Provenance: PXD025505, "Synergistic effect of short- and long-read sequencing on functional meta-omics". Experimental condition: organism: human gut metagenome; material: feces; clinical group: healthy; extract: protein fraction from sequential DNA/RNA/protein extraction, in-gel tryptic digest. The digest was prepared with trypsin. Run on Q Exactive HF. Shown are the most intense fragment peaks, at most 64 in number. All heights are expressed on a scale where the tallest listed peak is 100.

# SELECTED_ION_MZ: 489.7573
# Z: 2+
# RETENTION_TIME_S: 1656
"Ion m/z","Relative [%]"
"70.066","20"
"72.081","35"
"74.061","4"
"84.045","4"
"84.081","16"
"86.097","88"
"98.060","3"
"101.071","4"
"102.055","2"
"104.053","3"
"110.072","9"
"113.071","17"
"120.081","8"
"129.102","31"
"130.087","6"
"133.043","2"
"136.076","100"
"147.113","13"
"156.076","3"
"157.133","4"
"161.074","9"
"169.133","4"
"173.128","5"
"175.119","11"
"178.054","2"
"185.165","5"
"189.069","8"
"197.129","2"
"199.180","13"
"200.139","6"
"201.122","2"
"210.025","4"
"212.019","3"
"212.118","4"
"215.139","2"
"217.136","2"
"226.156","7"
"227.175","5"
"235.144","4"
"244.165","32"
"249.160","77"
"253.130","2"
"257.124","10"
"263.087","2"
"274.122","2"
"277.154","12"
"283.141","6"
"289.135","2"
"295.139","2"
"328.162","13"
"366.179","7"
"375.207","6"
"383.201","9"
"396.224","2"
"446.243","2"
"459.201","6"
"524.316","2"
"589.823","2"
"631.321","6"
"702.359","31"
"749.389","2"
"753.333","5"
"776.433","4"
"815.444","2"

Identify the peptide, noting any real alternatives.
YIAGQAMPK
P(correct): 99%

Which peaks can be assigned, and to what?
147.113 [y1] | 244.165 [y2] | 375.207 [y3] | 446.243 [y4] | 631.321 [y6] | 702.359 [y7] | 815.444 [y8] | 277.154 [b2] | 129.102 [y1-H2O] | 130.087 [y1-NH3] | 226.156 [y2-H2O] | 249.160 [a2] | 257.124 [int(AGQ)] | 328.162 [int(AGQA)] | 70.066 [immonium P] | 84.045 [immonium Q-NH3] | 84.081 [immonium K-NH3] | 86.097 [immonium L/I] | 101.071 [immonium Q] | 104.053 [immonium M] | 136.076 [immonium Y]

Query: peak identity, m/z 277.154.
The signal at m/z 277.154 corresponds to b2, namely the first 2 residues (YI), charge 1+.

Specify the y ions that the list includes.
y1, y2, y3, y4, y6, y7 and y8.

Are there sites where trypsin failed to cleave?
It has none.

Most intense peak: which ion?
m/z 136.076 = immonium Y; the immonium ion of tyrosine.